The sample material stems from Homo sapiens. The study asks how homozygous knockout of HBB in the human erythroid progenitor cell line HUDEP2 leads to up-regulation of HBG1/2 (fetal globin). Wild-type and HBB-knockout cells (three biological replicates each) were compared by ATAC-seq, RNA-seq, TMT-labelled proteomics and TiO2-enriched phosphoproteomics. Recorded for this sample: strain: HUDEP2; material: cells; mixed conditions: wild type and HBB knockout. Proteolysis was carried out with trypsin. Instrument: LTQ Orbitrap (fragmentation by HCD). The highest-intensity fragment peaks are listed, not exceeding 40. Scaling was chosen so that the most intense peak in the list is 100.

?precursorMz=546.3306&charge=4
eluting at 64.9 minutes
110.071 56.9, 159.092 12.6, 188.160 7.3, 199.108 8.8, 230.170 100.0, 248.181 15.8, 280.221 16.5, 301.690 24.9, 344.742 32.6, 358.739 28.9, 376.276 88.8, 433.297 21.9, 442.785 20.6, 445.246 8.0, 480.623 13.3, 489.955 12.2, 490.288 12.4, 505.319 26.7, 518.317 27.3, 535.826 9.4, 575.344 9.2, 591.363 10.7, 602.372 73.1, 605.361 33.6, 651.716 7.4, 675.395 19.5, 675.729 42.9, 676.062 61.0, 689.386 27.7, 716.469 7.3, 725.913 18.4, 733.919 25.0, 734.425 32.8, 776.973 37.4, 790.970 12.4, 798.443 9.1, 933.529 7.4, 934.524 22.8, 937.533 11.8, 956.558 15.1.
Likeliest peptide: [TMT6plex]-K[TMT6plex]EPAWRPSGIPEK[TMT6plex] (firm)
Modified residues: a TMT 6/10/11-plex tag on the N-terminus, a TMT 6/10/11-plex tag on K1 and a TMT 6/10/11-plex tag on K13; Elemental formula: C92[13C]12H167N22[15N]3O25; Calculated monoisotopic mass: 2181.2879 Da; Precursor error: +2.5 ppm; Bond coverage: 9 of 12; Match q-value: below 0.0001; Organism: Homo sapiens; Measured neutral mass: 2181.293 Da; Order not shown by the fragments: P3-A4, P7-G9
Peak labels: Imm-W at 159.092 | whole tag at 230.170 | y3^2+ at 301.690 | b2^2+ at 358.739 | y1 at 376.276 | b4^2+ at 442.785 | b9^3+ at 489.955 | b9^3+ 13C at 490.288 | y2 at 505.319 | b5^2+ at 535.826 | y3 at 602.372 | b6-17^2+ at 605.361 | b2 at 716.469 | b9-17^2+ at 725.913 | y11^2+ at 733.919 | b9^2+ at 734.425 | b10^2+ at 790.970 | y12^2+ at 798.443 | y7 at 956.558